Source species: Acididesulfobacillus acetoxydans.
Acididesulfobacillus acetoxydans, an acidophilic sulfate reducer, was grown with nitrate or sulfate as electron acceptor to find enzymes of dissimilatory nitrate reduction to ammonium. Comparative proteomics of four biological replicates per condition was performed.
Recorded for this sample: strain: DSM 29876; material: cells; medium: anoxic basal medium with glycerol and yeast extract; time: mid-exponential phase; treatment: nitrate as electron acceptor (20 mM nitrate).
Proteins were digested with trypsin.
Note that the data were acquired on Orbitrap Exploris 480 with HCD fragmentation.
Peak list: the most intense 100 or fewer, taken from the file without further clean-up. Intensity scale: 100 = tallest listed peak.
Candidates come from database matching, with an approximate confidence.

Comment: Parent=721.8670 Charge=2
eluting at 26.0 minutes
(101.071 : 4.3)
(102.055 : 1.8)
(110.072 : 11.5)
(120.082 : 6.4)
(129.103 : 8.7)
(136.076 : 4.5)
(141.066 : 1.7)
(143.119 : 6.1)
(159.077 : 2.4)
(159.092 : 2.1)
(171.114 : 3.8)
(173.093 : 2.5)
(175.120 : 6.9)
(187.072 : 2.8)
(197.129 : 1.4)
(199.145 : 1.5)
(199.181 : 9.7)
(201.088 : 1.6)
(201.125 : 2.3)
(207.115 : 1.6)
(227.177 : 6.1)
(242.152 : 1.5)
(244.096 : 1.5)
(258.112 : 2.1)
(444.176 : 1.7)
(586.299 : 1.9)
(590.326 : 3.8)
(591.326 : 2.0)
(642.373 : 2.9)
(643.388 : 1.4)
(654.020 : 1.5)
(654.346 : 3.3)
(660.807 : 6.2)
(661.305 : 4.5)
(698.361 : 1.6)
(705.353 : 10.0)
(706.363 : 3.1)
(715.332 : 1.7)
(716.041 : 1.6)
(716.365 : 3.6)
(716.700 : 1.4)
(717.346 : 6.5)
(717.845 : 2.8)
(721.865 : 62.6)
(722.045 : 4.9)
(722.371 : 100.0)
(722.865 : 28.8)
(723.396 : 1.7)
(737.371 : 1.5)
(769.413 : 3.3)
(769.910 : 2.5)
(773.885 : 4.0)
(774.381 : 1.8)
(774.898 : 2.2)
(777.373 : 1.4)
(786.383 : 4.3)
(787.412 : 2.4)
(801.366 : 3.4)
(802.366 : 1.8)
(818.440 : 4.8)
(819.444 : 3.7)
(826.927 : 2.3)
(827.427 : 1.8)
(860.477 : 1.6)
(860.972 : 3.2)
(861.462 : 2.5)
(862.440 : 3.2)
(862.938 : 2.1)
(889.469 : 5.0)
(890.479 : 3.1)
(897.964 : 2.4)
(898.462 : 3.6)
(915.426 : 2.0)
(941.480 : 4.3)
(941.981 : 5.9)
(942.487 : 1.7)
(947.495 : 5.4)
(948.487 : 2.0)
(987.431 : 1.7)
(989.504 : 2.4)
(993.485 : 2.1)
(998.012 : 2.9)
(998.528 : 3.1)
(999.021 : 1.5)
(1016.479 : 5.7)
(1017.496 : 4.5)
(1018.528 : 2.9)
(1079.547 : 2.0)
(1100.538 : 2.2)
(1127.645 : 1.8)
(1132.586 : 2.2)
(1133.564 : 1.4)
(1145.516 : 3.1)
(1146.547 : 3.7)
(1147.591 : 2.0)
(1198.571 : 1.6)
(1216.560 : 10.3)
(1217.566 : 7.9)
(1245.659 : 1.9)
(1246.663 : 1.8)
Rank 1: LIAETEAETFYR [very high, 99%]
Elemental formula: C65H99N15O22; Theoretical neutral mass: 1441.7089 Da; Precursor mass error: +7.3 ppm; From protein: Acylase ACY 1 (DEACI_1130, A0A8S0XVS0); Residues: 207-218; Species: Acididesulfobacillus acetoxydans; Order not shown by the fragments: A7-E8, T9-Y11
Peak assignments: 102.055 is imm. E; 120.082 is imm. F; 136.076 is imm. Y; 175.120 is y1; 199.181 is a2; 227.177 is b2; 586.299 is y4; 721.865 is parent(2+); 722.371 is parent(2+) 13C; 786.383 is y6; 915.426 is y7; 1016.479 is y8; 1145.516 is y9; 1216.560 is y10; 1217.566 is y10 13C
Further peaks fit a co-eluting peptide: ADQEFKGKIEQALDNSTLR (3+), giving 187.072 is b2; 444.176 is b4; 590.326 is y5; 705.353 is y6; 818.440 is y7